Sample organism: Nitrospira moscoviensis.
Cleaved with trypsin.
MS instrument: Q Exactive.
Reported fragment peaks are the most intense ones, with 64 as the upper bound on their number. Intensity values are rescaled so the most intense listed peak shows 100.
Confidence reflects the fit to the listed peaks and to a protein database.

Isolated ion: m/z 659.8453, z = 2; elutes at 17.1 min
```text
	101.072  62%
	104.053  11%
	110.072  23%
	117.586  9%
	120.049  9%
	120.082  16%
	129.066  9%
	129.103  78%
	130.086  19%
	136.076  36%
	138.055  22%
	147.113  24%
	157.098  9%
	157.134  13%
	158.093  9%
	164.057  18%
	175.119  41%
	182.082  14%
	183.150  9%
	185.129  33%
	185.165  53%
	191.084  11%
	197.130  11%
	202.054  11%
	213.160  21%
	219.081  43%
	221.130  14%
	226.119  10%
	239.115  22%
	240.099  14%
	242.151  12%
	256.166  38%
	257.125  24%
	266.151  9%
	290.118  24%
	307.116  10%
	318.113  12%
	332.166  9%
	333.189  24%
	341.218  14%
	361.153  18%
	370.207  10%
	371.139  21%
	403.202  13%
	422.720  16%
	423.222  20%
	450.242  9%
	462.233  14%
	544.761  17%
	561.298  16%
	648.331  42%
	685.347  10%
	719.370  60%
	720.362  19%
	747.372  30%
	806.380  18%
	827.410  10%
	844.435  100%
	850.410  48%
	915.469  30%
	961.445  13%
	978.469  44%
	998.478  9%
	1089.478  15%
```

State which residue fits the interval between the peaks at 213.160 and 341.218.
Gap of 128.058 observed, consistent with residue mass 128.059 for glutamine (Q).

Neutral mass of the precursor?
1317.676 Da. Working: subtract the proton mass 1.00728 from the m/z, then multiply by 2.

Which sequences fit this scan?
VLQQMASVEASR 99%

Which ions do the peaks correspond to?
101.072 imm Q, 104.053 imm M, 158.093 y1-NH3, 175.119 y1, 185.165 a2, 213.160 b2, 290.118 internal MAS, 333.189 y3, 341.218 b3, 370.207 internal LQQ, 462.233 y4, 544.761 y10-H2O^2, 561.298 y5, 648.331 y6, 719.370 y7, 850.410 y8, 961.445 y9-NH3, 978.469 y9
Looks chimeric with: IAAM[Oxidation]APPAEFQR, 2+, precursor 659.34. Ions: 185.129 b2, 256.166 b3, 403.202 b4, 844.435 y7, 915.469 y8